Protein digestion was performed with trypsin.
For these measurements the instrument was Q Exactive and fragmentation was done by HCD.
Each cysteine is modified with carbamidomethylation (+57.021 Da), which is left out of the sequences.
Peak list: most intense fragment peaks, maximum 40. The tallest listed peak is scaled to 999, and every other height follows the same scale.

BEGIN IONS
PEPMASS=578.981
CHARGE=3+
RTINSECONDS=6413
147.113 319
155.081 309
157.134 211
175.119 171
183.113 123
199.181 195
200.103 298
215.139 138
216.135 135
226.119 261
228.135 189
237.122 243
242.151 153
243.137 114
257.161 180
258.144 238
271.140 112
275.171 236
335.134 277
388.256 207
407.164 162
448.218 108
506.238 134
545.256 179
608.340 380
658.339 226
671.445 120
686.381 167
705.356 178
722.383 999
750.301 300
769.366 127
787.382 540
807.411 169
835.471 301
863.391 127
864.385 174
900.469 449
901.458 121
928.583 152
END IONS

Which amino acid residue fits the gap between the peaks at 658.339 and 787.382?
The spacing comes out at 129.043. That corresponds to glutamate (E), residue mass 129.043.

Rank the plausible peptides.
#1 SKEEALELINGYIQK | firm, 99%

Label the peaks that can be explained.
147.11: y1; 275.17: y2; 388.26: y3; 608.34: y5; 722.38: y6; 835.47: y7; 216.14: b2; 545.26: b5; 658.34: b6; 787.38: b7; 900.47: b8; 257.16: y2-H2O; 258.14: y2-NH3; 705.36: y6-NH3; 769.37: b7-H2O; 228.14: int(IN); 242.15: int(IQ); 335.13: int(NGY); 448.22: int(INGY)

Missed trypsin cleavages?
1, on the C-terminal side of K2.

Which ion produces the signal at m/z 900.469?
The identity of the m/z 900.469 peak is b8: the first 8 residues (SKEEALEL), charge 1+.

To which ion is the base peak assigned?
The signal at m/z 722.383 corresponds to y6, namely the last 6 residues (NGYIQK), charge 1+.